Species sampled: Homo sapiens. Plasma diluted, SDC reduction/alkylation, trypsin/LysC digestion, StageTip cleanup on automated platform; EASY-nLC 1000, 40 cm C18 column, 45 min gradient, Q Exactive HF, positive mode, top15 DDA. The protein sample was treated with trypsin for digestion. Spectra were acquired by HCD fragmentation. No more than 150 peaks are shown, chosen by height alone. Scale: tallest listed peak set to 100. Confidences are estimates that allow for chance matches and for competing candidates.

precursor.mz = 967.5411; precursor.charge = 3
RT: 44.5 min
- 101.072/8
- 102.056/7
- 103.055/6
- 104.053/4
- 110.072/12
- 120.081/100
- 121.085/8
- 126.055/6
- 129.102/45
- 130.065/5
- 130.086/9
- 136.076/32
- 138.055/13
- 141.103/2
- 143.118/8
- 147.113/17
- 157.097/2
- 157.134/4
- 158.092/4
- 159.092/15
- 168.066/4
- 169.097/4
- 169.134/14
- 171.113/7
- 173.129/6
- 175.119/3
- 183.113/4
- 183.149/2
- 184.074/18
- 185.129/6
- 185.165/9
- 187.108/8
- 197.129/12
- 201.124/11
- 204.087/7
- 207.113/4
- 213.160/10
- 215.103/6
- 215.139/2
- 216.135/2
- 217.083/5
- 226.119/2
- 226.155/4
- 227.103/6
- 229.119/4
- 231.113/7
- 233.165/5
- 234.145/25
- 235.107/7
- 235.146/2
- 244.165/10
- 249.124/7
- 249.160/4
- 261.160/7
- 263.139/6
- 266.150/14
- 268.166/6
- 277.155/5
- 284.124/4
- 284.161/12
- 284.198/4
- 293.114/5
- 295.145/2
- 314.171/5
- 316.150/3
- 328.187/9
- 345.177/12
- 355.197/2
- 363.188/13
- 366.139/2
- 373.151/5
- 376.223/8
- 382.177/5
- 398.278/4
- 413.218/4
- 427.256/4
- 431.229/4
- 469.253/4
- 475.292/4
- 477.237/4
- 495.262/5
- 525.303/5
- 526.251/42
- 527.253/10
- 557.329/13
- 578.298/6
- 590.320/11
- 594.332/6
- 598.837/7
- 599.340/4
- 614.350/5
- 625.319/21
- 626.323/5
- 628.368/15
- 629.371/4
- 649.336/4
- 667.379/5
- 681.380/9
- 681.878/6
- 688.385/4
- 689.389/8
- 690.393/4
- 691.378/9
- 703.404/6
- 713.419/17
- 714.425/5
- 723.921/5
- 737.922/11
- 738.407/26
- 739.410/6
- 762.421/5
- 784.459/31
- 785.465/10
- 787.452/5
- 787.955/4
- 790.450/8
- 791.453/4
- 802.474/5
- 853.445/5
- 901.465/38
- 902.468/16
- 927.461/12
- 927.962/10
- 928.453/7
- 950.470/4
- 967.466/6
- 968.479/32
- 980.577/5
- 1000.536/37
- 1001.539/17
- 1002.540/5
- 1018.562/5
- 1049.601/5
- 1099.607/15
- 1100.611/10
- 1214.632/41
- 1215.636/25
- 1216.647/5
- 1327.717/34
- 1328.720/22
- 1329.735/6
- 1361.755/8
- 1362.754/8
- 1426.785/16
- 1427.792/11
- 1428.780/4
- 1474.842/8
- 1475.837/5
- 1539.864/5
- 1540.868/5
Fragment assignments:
y1	147.113
y2	234.145
y3	363.188
y4	526.251
y5	625.319
y6	738.407
y7	901.465
y8	1000.536
y9	1099.607
y10	1214.632
y11	1327.717
y12	1426.785
y13	1539.864
b2	157.097
b4	398.278
b6	614.350
b7	713.419
b8	784.459
b10	980.577
b13	1361.755
b13^2	681.380
b14	1474.842
b14^2	737.922
b15^2	787.452
y1-NH3	130.086
y2-H2O	216.135
y3-H2O	345.177
b3-NH3	268.166
b11-H2O	1049.601
b11-H2O^2	525.303
b12-H2O^2	598.837
a2	129.102
int AP-CO	141.103
int VA-CO	143.118
int AP	169.097
int PV-CO	169.134
int VA	171.113
int LV-CO	185.165
int VS	187.108
int PV	197.129
int LD-CO	201.124
int SF-CO	207.113
int LV	213.160
int DV	215.103
int LT	215.139
int TD	217.083
int LD	229.119
int FL-CO	233.165
int SF	235.107
int VY-CO	235.146
int YL-CO	249.160
int FL	261.160
int VY	263.139
int PVS-H2O	266.150
int YL	277.155
int PVS	284.161
int YE	293.114
int FF	295.145
int DVV	314.171
int TDV	316.150
int VLD	328.187
int APVS	355.197
int VYL	376.223
int SFF	382.177
int VLDV	427.256
int PVSF	431.229
int VVYL	475.292
int DVVY	477.237
int SFFL	495.262
int PVSFF	578.298
int PVSFFL	691.378
immonium E	102.056
immonium F	120.081
immonium Y	136.076
immonium F 13C	121.085
y4 13C	527.253
b12-H2O^2 13C	599.340
y5 13C	626.323
b13^2 13C	681.878
b7 13C	714.425
y6 13C	739.410
b8 13C	785.465
b15^2 13C	787.955
y7 13C	902.468
y8 13C	1001.539
y8 13C2	1002.540
y9 13C	1100.611
y10 13C	1215.636
y10 13C2	1216.647
y11 13C	1328.720
b13 13C	1362.754
y12 13C	1427.792
b14 13C	1475.837
y13 13C	1540.868
Candidate: GVKLTDVAPVSFFLVLDVVYLVYESK
Est. probability: 99%
Mods: none
Calculated monoisotopic mass: 2899.5987 Da
Mass error: +1.0 ppm
Share of listed intensity explained: 74%
Bonds covered: 19 of 25
Source protein: Apolipoprotein L1 (APOL1, O14791)
Residues: 332-357
Protein's organism: Homo sapiens
Observed mass: 2899.601 Da
Order not fixed by the main ion series: G1-V2, K3-L4, T5-D6, P9-V10, S11-F13